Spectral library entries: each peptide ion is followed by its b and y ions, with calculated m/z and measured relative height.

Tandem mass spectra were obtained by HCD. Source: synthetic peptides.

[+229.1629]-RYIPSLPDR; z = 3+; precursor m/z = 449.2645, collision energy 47
175.119 100 y(1)
193.639 75 b(1) 2+
194.103 2 y(3) 2+
275.171 11 b(2) 2+
290.146 8 y(2)
331.713 8 b(3) 2+
380.239 9 b(4) 2+
386.271 24 b(1)
387.199 36 y(3)
423.755 12 b(5) 2+
480.297 2 b(6) 2+
500.283 8 y(4)
549.335 9 b(2)
587.315 19 y(5)
662.419 4 b(3)
684.367 18 y(6)
797.452 1 y(7)
846.503 4 b(5)
960.515 1 y(8)

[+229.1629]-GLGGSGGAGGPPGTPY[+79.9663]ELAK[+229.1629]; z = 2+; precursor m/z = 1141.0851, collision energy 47
287.192 99 b(1)
376.276 100 y(1)
400.276 51 b(2)
447.313 57 y(2)
457.297 42 b(3)
514.319 42 b(4)
560.397 28 y(3)
601.351 31 b(5)
658.372 35 b(6)
689.440 14 y(4)
715.394 72 b(7)
786.431 38 b(8)
843.452 56 b(9)
900.474 75 b(10)
997.526 8 b(11)
1029.522 9 y(6)
1151.601 5 b(13)

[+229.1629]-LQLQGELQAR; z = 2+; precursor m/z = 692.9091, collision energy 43
175.119 100 y(1)
246.156 21 y(2)
343.254 81 b(1)
374.215 12 y(3)
471.313 84 b(2)
487.299 35 y(4)
584.397 28 b(3)
616.341 3 y(5)
673.363 13 y(6)
712.456 18 b(4)
769.477 19 b(5)
801.421 11 y(7)
898.520 35 b(6)
914.505 14 y(8)
1011.604 7 b(7)
1042.564 15 y(9)
1139.662 2 b(8)

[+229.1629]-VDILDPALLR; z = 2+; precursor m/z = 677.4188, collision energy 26
175.119 4 y(1)
329.239 3 b(1)
444.266 8 b(2)
557.350 2 b(3)
569.377 100 y(5)
670.434 2 b(4)
785.461 90 b(5)
797.488 1 y(7)
910.572 4 y(8)
953.551 1 b(7)
1025.599 3 y(9)
1066.635 1 b(8)
1179.719 2 b(9)

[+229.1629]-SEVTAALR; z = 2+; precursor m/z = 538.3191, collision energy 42
175.119 100 y(1)
288.203 6 y(2)
317.202 13 b(1)
359.240 5 y(3)
430.277 7 y(4)
446.245 37 b(2)
531.325 10 y(5)
545.313 28 b(3)
630.393 19 y(6)
646.361 43 b(4)
717.398 61 b(5)
759.436 9 y(7)
788.435 42 b(6)

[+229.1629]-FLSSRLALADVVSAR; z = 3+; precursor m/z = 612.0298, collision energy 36
175.119 29 y(1)
246.156 3 y(2)
333.188 4 y(3)
377.239 8 b(1)
410.748 19 b(5) 2+
432.257 6 y(4)
467.290 3 b(6) 2+
490.323 8 b(2)
502.808 4 b(7) 2+
531.325 47 y(5)
559.350 6 b(8) 2+
577.355 9 b(3)
594.869 5 b(9) 2+
629.367 3 y(12) 2+
646.352 16 y(6)
652.382 100 b(10) 2+
664.387 3 b(4)
672.883 5 y(13) 2+
701.916 31 b(11) 2+
717.389 26 y(7)
729.425 11 y(14) 2+
751.451 18 b(12) 2+
794.967 15 b(13) 2+
830.473 25 y(8)
901.510 15 y(9)
1014.594 15 y(10)
1303.757 2 b(10)
1402.826 2 b(11)

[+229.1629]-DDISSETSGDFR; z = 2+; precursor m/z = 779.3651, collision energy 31
175.119 14 y(1)
322.187 100 y(2)
345.197 8 b(1)
460.224 24 b(2)
573.308 8 b(3)
581.268 1 y(5)
660.340 4 b(4)
682.315 6 y(6)
747.372 13 b(5)
876.415 9 b(6)
898.390 3 y(8)
977.462 3 b(7)
985.422 4 y(9)
1064.495 2 b(8)
1098.506 7 y(10)
1213.533 3 y(11)
1236.543 27 b(10)